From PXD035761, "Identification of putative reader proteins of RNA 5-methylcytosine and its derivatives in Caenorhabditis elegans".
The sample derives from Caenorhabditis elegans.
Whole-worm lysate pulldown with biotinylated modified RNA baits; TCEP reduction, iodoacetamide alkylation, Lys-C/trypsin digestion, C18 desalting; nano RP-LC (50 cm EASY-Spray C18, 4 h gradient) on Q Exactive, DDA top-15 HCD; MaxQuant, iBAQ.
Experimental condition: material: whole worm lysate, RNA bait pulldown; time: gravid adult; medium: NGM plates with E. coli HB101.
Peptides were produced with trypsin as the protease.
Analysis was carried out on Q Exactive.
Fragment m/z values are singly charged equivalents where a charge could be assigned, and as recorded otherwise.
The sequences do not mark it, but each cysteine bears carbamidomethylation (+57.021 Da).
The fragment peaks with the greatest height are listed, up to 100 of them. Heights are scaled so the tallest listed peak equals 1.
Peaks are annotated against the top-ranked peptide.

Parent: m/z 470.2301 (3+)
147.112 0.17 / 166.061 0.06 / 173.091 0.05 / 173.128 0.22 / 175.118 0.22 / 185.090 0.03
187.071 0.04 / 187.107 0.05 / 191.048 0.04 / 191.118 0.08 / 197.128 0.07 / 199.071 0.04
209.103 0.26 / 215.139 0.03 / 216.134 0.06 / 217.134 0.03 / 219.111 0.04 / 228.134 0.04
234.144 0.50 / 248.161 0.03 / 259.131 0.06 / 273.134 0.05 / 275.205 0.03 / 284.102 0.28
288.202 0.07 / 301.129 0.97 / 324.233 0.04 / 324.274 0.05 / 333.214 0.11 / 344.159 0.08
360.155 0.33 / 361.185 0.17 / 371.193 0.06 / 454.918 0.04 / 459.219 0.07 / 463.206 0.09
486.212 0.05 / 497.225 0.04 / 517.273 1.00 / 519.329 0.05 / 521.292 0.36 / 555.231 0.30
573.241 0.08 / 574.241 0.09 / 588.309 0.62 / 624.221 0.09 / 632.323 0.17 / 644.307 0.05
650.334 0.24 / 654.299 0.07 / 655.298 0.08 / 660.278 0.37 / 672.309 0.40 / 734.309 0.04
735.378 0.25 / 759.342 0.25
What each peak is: 147.11 y1, 216.13 y2-H2O, 234.14 y2, 301.13 b2, 333.21 y3, 360.16 internal-PFD, 459.22 internal-PFDV, 521.29 y5, 632.32 y6-H2O, 650.33 y6, 660.28 b5, 759.34 b6
Best match: YHPFDVESTVSK
Reliability: very strong
PTMs: none
Calculated monoisotopic mass: 1407.6670 Da
Precursor mass error: +1.0 ppm
Share of listed intensity explained: 39%
Bond coverage: 7 of 11
Protein match: DMAP1-binding domain-containing protein (dip-2, A0A061AD00)
Neutral mass: 1407.668 Da
Residues whose order the peaks leave open: Y1-H2, P3-D5, S8-T9